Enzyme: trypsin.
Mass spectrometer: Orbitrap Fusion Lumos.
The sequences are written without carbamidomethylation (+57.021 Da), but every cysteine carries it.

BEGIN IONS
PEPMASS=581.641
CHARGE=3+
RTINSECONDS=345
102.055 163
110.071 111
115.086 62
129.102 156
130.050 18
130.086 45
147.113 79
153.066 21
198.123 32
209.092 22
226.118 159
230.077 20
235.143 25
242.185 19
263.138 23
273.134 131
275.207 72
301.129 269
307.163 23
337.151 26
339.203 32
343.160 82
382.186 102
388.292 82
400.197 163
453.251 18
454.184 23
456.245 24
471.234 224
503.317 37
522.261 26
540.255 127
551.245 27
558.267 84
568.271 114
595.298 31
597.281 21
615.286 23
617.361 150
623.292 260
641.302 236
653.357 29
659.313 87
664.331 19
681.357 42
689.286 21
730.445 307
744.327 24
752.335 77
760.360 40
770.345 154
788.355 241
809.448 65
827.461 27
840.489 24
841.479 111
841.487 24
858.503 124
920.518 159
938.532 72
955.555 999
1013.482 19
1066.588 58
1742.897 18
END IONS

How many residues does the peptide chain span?
Length: 15 residues.

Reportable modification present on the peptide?
No, none.

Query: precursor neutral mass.
The calculation (m/z − 1.00728) × 3 returns 1741.901 Da.

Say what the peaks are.
102.055 [imm(E)]; 110.071 [imm(H)]; 129.102 [y1-H2O]; 130.086 [y1-NH3]; 147.113 [y1]; 198.123 [internal PQ-CO]; 226.118 [internal PQ]; 230.077 [internal ND]; 235.143 [internal YV-CO]; 242.185 [internal LK]; 263.138 [internal YV]; 273.134 [a2]; 275.207 [y2]; 301.129 [b2]; 339.203 [internal PQL]; 343.160 [internal LND]; 382.186 [b3-H2O]; 388.292 [y3]; 400.197 [b3]; 456.245 [internal LNDL]; 471.234 [b4]; 503.317 [y4]; 540.255 [b5-H2O]; 558.267 [b5]; 568.271 [internal PQLND]; 617.361 [y5]; 641.302 [b6-H2O]; 659.313 [b6]; 681.357 [internal PQLNDL]; 730.445 [y6]; 760.360 [a7]; 770.345 [b7-H2O]; 788.355 [b7]; 840.489 [y7-H2O]; 841.479 [y7-NH3]; 841.487 [y7-H2O 13C]; 858.503 [y7]; 938.532 [y8-NH3]; 955.555 [y8]; 1066.588 [y9-H2O]; 1742.897 [parent]

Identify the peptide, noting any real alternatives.
#1 HYVASTEPQLNDLKK [99%]